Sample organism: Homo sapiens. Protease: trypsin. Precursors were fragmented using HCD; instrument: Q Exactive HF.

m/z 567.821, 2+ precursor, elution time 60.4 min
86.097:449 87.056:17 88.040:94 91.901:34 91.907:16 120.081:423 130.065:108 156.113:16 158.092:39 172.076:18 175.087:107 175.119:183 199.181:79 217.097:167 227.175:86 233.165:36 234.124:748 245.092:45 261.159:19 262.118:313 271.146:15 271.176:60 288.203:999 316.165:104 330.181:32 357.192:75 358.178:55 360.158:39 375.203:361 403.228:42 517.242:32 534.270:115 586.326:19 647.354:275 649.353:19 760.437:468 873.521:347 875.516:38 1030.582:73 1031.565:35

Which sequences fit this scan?
1. NFLLIMDIR [99%]

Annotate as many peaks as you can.
y1 = 175.119 | y2 = 288.203 | y3 = 403.228 | y4 = 534.270 | y5 = 647.354 | y6 = 760.437 | y7 = 873.521 | b2 = 262.118 | b3 = 375.203 | y1-NH3 = 158.092 | y2-NH3 = 271.176 | y4-NH3 = 517.242 | b2-NH3 = 245.092 | b3-H2O = 357.192 | b3-NH3 = 358.178 | a1 = 87.056 | a2 = 234.124 | int(LL-CO) = 199.181 | int(LL) = 227.175 | int(FL-CO) = 233.165 | int(FL) = 261.159 | int(IMD) = 360.158 | L/I immonium = 86.097 | D immonium = 88.040 | F immonium = 120.081

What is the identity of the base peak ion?
The peak at m/z 288.203 is assigned to y2, which represents the last 2 residues (IR), charge 1+.